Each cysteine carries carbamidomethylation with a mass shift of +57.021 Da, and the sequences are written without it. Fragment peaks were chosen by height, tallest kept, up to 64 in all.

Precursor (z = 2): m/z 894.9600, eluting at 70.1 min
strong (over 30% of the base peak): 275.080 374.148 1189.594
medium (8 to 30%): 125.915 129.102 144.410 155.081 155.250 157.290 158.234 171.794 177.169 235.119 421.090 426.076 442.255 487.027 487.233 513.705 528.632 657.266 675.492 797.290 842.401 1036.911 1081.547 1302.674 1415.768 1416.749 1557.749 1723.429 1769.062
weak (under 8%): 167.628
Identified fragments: 842.401 is y8+, 1189.594 is y11+, 1302.674 is y12+, 1415.768 is y13+, 275.080 is b2+, 374.148 is b3+, 487.233 is b4+, 235.119 is PH internal
Hits:
* NCVILPHIASASYSTR (confidence 0.90)
Modifications: only the fixed ones | Mass error: +3.7 ppm | Bonds covered: 5 of 15 | Protein match: Glyoxylate reductase/hydroxypyruvate reductase (grhprb, A0A671UIE2) | Position in protein: 325-340 | Precursor neutral mass: 1787.905 Da | Order not fixed by the main ion series: N1-C2, P6-I8, A9-R16

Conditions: The sample comes from Sparus aurata. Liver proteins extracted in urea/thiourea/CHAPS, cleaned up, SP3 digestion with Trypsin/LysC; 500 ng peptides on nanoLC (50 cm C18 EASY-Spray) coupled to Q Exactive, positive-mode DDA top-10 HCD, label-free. The sample: material: liver; trial: hypoxia; time: 48 h. Proteins were proteolysed with trypsin. Instrument for these spectra: Q Exactive.